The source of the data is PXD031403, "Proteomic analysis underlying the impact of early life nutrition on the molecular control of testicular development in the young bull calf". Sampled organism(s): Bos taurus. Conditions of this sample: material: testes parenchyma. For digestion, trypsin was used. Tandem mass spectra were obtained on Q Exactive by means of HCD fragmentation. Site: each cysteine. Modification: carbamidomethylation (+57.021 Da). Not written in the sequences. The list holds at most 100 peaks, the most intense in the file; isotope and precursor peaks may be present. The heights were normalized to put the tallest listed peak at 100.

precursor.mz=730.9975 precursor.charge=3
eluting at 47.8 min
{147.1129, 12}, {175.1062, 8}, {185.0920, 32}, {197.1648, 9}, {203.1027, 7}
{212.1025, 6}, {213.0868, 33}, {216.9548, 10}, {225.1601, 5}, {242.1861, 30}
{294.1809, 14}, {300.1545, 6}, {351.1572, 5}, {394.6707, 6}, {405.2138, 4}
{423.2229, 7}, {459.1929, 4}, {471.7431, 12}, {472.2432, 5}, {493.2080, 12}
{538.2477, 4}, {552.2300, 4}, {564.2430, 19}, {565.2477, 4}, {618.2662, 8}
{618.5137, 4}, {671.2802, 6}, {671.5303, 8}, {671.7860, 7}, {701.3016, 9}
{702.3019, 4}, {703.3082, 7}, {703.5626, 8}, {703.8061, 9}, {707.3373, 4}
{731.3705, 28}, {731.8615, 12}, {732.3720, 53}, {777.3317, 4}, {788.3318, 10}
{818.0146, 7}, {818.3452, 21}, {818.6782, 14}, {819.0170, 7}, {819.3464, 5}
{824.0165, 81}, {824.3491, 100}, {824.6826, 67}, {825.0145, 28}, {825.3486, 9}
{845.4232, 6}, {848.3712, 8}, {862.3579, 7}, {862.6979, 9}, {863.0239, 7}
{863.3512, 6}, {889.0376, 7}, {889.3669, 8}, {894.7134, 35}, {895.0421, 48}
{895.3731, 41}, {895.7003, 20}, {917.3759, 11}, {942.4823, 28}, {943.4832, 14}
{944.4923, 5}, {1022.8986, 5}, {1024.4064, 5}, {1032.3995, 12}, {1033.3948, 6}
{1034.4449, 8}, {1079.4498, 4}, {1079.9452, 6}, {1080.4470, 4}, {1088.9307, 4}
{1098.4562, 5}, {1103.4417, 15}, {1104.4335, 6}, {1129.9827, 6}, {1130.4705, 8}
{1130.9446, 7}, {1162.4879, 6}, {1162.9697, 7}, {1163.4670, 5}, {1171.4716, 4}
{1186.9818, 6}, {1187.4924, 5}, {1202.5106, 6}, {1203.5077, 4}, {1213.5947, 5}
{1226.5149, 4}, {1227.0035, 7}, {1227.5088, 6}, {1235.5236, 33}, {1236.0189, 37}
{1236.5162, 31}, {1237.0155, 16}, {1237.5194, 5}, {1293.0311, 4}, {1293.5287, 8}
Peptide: TTEDTTEAEGDVPELYHQR
Chance of being right: 0.99
Calculated monoisotopic mass: 2189.9713 Da; Precursor mass error: -0.3 ppm; Intensity explained: 10%; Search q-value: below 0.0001; Species: Bos taurus; Precursor neutral mass: 2189.971 Da; Order not fixed by the main ion series: E3-E7, A8-E9, G10-V12, E14-R19
Annotated peaks: b2-H2O at 185.09, y7 at 942.48, y7 M+1 at 943.48, y7 2+ at 471.74, a2 at 175.11, b2 at 203.10, y6 2+ at 423.22, y6 at 845.42, y7 M+2 at 944.49, y10 at 1213.59, y7 2+ M+1 at 472.24, y12 2+ at 707.34